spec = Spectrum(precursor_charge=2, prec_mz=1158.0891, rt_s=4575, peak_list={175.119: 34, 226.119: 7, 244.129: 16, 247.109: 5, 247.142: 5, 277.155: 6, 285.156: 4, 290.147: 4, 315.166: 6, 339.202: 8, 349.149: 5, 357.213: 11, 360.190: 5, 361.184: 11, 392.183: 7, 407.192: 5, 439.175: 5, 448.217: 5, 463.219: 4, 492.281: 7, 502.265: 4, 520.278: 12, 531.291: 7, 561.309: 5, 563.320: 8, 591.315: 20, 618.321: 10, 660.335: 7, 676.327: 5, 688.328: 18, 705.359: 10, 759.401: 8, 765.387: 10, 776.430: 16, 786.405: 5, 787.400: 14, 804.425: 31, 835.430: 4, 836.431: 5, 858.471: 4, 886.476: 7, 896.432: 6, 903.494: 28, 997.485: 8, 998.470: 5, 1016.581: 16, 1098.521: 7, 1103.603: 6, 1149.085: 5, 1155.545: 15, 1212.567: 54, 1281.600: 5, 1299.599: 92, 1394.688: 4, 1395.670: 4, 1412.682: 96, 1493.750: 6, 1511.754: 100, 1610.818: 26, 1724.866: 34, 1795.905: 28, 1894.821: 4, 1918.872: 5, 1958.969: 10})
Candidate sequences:
1. KDLYANVVLSGGTTMFSGIADR (99%)
Mods: none; Error: +0.4 ppm; Explained intensity: 92%; Protein: Actin (DPMN_090958, A0A9D4QYS5); Protein positions: 292-313; Species: Dreissena polymorpha; Precursor neutral mass: 2314.164 Da; Residues whose order the peaks leave open: K1-D2, G18-I19
Marked peaks:
- y(1), 175.119
- b(2)-H2O, 226.119
- b(2), 244.129
- internal-LY, 277.155
- internal-ANV, 285.156
- y(2), 290.147
- internal-LSGG, 315.166
- b(3)-H2O, 339.202
- internal-YAN, 349.149
- b(3), 357.213
- y(3), 361.184
- internal-DLY, 392.183
- internal-YANV, 448.217
- internal-DLYA, 463.219
- a(4), 492.281
- b(4)-H2O, 502.265
- b(4), 520.278
- y(5), 531.291
- a(5), 563.320
- b(5), 591.315
- y(6), 618.321
- b(6)-NH3, 688.328
- b(6), 705.359
- y(7), 765.387
- a(7), 776.430
- b(7)-H2O, 786.405
- b(7)-NH3, 787.400
- b(7), 804.425
- b(8)-NH3, 886.476
- y(8), 896.432
- b(8), 903.494
- y(9), 997.485
- b(9), 1016.581
- y(10), 1098.521
- b(10), 1103.603
- p-H2O 2+, 1149.085
- y(11), 1155.545
- y(12), 1212.567
- y(13)-H2O, 1281.600
- y(13), 1299.599
- y(14)-H2O, 1394.688
- y(14)-NH3, 1395.670
- y(14), 1412.682
- y(15)-H2O, 1493.750
- y(15), 1511.754
- y(16), 1610.818
- y(17), 1724.866
- y(18), 1795.905
- y(19), 1958.969

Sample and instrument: Derived from Dreissena polymorpha. Proteins were cut into peptides with trypsin. The spectra were recorded on Q Exactive.